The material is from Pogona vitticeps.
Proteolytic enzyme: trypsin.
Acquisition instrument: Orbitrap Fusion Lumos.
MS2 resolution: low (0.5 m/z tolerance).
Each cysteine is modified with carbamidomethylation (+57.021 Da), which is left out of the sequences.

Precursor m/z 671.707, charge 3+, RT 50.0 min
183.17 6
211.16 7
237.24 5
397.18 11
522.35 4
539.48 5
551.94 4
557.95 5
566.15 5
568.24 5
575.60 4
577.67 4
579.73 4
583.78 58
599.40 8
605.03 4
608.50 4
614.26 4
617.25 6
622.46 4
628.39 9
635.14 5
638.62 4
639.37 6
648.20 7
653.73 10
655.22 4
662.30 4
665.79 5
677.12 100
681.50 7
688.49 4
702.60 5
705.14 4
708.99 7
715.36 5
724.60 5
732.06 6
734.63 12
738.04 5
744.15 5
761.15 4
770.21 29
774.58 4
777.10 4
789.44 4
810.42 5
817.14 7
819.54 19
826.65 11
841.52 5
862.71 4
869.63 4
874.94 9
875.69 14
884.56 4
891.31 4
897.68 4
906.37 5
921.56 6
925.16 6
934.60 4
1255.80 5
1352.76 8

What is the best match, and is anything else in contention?
YTPLADPPDVELAKKVTR
Probability correct: 0.99
Alternatives: n/a

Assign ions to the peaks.
702.60 [y_6], 522.35 [y_9^2], 1255.80 [y_11], 628.39 [y_11^2], 1352.76 [y_12], 677.12 [y_12^2], 734.63 [y_13^2], 770.21 [y_14^2], 826.65 [y_15^2], 874.94 [y_16^2], 583.78 [y_16^3], 869.63 [b_16^2]